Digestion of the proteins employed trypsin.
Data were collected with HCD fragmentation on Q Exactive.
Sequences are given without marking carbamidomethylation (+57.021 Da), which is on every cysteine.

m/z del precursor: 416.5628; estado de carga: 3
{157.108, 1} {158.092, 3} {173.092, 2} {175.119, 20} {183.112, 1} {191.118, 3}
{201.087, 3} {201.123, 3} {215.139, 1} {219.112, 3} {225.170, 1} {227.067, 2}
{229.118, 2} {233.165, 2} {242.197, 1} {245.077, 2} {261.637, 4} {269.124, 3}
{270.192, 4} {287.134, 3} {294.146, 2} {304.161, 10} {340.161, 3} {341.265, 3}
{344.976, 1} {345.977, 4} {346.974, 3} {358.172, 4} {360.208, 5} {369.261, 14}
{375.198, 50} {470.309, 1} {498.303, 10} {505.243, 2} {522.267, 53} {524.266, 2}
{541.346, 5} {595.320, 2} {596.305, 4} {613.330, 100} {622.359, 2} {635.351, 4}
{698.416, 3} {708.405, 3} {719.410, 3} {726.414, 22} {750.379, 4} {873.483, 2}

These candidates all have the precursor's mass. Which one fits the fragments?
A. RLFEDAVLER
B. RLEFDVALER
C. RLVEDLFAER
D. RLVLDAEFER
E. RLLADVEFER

RLVEDLFAER, option C.

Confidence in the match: firm
Ions assigned:
175.119 y1
304.161 y2
375.198 y3
522.267 y4
261.637 y4^2+
635.351 y5
750.379 y6
270.192 b2
369.261 b3
498.303 b4
613.330 b5
726.414 b6
873.483 b7
157.108 y1-H2O
158.092 y1-NH3
287.134 y2-NH3
358.172 y3-NH3
505.243 y4-NH3
595.320 b5-H2O
596.305 b5-NH3
708.405 b6-H2O
242.197 a2
341.265 a3
470.309 a4
698.416 a6
173.092 internal-AE-CO
191.118 internal-FA-CO
201.087 internal-AE
201.123 internal-VE-CO
219.112 internal-FA
227.067 internal-ED-H2O
229.118 internal-VE
245.077 internal-ED